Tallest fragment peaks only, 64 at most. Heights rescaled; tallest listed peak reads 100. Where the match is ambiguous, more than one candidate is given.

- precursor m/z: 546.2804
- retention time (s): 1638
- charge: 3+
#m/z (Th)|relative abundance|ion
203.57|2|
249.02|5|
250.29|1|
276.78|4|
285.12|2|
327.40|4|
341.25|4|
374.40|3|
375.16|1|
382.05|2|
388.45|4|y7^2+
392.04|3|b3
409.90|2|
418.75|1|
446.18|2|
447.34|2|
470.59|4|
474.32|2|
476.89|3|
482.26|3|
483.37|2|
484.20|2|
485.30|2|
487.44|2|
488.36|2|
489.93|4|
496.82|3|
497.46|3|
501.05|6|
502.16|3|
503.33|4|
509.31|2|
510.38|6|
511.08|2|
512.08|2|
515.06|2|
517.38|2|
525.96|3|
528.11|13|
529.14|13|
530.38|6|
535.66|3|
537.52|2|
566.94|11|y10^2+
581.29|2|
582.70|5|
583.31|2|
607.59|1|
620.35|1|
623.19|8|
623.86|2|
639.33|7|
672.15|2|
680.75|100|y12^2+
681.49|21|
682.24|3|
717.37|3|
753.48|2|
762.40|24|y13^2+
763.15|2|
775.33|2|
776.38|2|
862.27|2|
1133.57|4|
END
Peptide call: LYDLDIESGAREQK
Probability: 99%
Runners-up: none
Modifications: none
Calculated monoisotopic mass: 1635.8104 Da
Precursor mass error: +5.5 ppm
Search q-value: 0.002
Residues whose order the peaks leave open: D5-E7, S8-K14

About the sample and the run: Cleavage enzyme: trypsin. Instrument = LTQ Orbitrap; fragmentation = CID. Fragments were measured at unit resolution, so match them within 0.5 m/z.